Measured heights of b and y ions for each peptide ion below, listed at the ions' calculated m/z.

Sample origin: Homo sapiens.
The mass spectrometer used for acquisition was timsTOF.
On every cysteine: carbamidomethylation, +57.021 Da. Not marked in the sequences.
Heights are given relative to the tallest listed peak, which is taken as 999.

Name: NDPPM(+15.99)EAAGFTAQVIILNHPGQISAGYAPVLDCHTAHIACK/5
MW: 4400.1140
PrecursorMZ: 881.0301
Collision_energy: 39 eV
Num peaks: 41
230.0771 900 b2
307.1435 215 y2
327.1299 447 b3
378.1806 232 y3
424.1827 635 b4
491.2646 232 y4
549.2526 530 y9++
571.2181 293 b5
606.7661 706 y10++
628.3235 265 y5
663.3081 613 y11++
699.3607 370 y6
700.2607 359 b6
712.8423 569 y12++
761.3687 585 y13++
771.2978 497 b7
796.8872 790 y14++
800.4083 541 y7
842.3349 309 b8
878.4189 210 y15++
899.3564 701 b9
906.9296 508 y16++
937.4672 182 y8
942.4482 999 y17++
985.9642 513 y18++
1018.4990 602 b19++
1042.5062 436 y19++
1046.4248 436 b10
1097.4979 641 y9
1147.4724 370 b11
1159.5653 431 b22++
1183.5726 469 y22++
1218.5095 475 b12
1309.1235 276 y24++
1323.6527 574 b26++
1325.6089 265 y11
1346.5681 171 b13
1365.6656 541 y25++
1440.7029 232 b28++
1445.6366 215 b14
1521.7301 243 y13

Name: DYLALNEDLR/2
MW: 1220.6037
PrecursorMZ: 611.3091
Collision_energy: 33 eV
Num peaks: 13
279.0975 166 b2
288.2030 104 y2
392.1816 510 b3
403.2299 199 y3
463.2187 255 b4
532.2725 142 y4
576.3028 252 b5
646.3155 999 y5
690.3457 145 b6
759.3995 273 y6
830.4366 587 y7
934.4153 145 b8
943.5207 139 y8

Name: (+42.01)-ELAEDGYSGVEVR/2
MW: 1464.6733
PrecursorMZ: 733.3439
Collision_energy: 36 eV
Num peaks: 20
274.1874 455 y2
285.1445 664 b2
356.1816 330 b3
403.2299 947 y3
485.2242 460 b4
502.2984 324 y4
559.3198 999 y5
600.2512 419 b5
646.3519 931 y6
657.2726 539 b6
809.4152 622 y7
820.3359 288 b7
866.4366 460 y8
907.3680 466 b8
964.3894 235 b9
981.4636 973 y9
1063.4579 214 b10
1110.5062 350 y10
1181.5433 534 y11
1192.5005 267 b11

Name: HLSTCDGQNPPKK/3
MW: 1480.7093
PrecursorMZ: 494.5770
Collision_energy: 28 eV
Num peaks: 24
251.1503 169 b2
338.1823 213 b3
356.2110 294 y6++
372.2605 180 y3
384.7218 217 y7++
386.1581 160 b7++
439.2299 740 b4
442.2352 228 y8++
469.3133 999 y4
555.7353 198 b10++
583.3562 367 y5
599.2606 562 b5
604.2617 72 b11++
616.2904 176 y11++
711.4148 224 y6
714.2875 215 b6
768.4363 252 y7
771.3090 228 b7
883.4632 110 y8
899.3676 193 b8
1013.4105 145 b9
1043.4939 127 y9
1144.5415 176 y10
1231.5736 110 y11